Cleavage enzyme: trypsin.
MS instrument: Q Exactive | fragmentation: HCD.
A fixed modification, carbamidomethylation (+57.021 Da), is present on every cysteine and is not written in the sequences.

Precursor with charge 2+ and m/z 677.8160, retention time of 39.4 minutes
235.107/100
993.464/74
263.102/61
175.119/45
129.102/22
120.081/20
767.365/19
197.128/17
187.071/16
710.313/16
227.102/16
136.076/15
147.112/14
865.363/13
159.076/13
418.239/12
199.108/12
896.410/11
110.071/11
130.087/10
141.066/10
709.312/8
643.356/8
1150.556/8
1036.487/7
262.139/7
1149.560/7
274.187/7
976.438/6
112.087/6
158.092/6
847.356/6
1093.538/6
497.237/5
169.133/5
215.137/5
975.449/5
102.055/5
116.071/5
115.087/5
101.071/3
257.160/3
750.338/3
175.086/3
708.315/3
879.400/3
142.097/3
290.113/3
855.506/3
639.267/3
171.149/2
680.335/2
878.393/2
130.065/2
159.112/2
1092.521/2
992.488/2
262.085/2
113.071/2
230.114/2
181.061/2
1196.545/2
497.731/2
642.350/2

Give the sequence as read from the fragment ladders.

The precursor ion (m/z 677.8160, charge 2+) has a neutral mass of 1353.617 Da.

y series (read from the C-terminus; start 19.018, water plus a proton):
y1 147.112: +128.094 = K
y2 262.139: +115.027 = D
y3 418.239: +156.100 = R
y5 680.335: +262.096 = a gap consistent with D + F, or M + M
y6 767.365: +87.030 = S
y7 896.410: +129.045 = E
y8 993.464: +97.054 = P
y9 1092.521: +99.057 = V
Step from the final y ion to the whole peptide (MH+): 262.10 = a gap consistent with D + F

That gives [gap 262.10]VPES[gap 262.096]RDK; these steps do not settle the rest.

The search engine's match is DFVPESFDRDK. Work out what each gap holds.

Gap 262.10 -> DF (262.095)
Gap 262.096 -> FD (262.095)
The peptide's calculated mass is 1353.620 Da.

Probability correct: 99%
Ion assignments: a2 (235.107), y8 (993.464), b2 (263.102), y1-H2O (129.102), Imm-F (120.081), y6 (767.365), int(VP) (197.128), int(PE) (227.102), y1 (147.112), y3 (418.239), int(PE-CO) (199.108), y7 (896.410), y1-NH3 (130.087), y2 (262.139), y8-NH3 (976.438), Imm-R-NH3 (112.087), y8(2+) (497.237), int(VP-CO) (169.133), y8-H2O (975.449), Imm-E (102.055), y6-NH3 (750.338), y5 (680.335), y7-H2O (878.393), y9 (1092.521)